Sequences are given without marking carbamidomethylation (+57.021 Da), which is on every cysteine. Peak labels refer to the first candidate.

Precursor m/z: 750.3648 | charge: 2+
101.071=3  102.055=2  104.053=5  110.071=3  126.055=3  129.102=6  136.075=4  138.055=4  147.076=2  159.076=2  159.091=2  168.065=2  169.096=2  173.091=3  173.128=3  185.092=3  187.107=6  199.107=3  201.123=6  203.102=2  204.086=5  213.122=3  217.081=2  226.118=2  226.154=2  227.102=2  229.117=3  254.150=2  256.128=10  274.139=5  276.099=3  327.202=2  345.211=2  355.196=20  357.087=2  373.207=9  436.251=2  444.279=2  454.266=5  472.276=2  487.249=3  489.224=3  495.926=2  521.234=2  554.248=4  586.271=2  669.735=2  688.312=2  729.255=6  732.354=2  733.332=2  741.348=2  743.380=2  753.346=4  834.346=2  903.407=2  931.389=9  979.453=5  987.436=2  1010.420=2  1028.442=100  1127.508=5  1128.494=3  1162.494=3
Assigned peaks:
| m/z | ion |
|---|---|
| 276.099 | y2 |
| 834.346 | y7 |
| 931.389 | y8 |
| 1028.442 | y9 |
| 1127.508 | y10 |
| 173.091 | b2 |
| 274.139 | b3 |
| 373.207 | b4 |
| 472.276 | b5 |
| 1010.420 | y9-H2O |
| 256.128 | b3-H2O |
| 355.196 | b4-H2O |
| 454.266 | b5-H2O |
| 345.211 | a4 |
| 444.279 | a5 |
| 741.348 | precursor-H2O^2 |
| 173.128 | internal TV-CO |
| 185.092 | internal PS |
| 199.107 | internal EP-CO |
| 201.123 | internal TV |
| 227.102 | internal EP |
| 102.055 | imm E |
Proposed sequence: TATVVPPSGREEPC (0.98)
Molecular formula: C62H102N18O23S
Calculated mass: 1498.7086 Da
Precursor mass error: +4.3 ppm
Matched intensity: 62%
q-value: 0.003
Taxon: Mus musculus
Order taken from the database: T1-A2, S8-E12, P13-C14

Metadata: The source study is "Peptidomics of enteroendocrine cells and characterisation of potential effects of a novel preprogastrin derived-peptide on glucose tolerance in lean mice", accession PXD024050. The origin of the sample is Mus musculus. Take into account that no protease digestion was applied to these peptides. The mass spectrometer was Q Exactive.